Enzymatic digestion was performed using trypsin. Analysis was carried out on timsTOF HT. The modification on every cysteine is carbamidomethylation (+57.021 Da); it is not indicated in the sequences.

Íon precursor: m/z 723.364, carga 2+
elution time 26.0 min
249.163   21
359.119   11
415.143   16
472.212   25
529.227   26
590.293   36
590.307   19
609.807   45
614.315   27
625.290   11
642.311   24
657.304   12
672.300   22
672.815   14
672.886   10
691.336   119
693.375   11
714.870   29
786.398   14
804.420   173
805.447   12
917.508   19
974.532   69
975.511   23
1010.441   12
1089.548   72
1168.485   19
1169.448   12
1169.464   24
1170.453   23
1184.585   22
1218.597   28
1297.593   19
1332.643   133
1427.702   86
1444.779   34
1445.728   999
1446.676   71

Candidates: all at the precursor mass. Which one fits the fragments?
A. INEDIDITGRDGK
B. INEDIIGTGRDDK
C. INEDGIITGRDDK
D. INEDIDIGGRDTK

Candidate C. Count of matched b and y ions: 6 for A, 9 for B, 13 for C and 6 for D.

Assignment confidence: 99%
Labelled peaks: 1445.728 parent | 804.420 y7 | 1332.643 y12 | 691.336 y6 | 1089.548 y10 | 974.532 y9 | 609.807 y11²⁺ | 590.293 y5 | 1218.597 y11 | 614.315 a6 | 529.227 b5 | 472.212 b4 | 642.311 b6 | 1184.585 b11 | 917.508 y8 | 786.398 y7-H2O | 359.119 int NED | 625.290 b6-NH3